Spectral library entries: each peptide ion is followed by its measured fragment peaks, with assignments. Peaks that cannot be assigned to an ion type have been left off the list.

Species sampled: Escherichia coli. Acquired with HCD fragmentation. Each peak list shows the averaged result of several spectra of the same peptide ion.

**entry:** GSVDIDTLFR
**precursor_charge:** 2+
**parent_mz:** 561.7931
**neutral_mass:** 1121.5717
mz,Abund,assignment
169.097,30,internal SV-H2O
175.119,303,y1
187.108,81,internal SV
187.144,19,internal TL-CO
215.102,131,internal VD
215.138,45,internal TL
216.135,20,a3
226.118,251,b3-H2O
233.165,25,internal LF-CO
244.129,55,b3
261.159,30,internal LF
302.134,47,internal SVD
305.161,88,y2-NH3
322.187,94,y2
341.146,56,b4-H2O
344.146,16,internal DID
359.156,159,b4
418.246,27,y3-NH3
435.271,63,y3
445.194,35,internal DIDT
536.319,393,y4
633.336,51,y5-H2O
634.324,30,y5-NH3
651.346,692,y5
764.430,450,y6
861.448,54,y7-H2O
862.436,44,y7-NH3
879.456,999,y7
978.527,106,y8
//
Confidence: 99%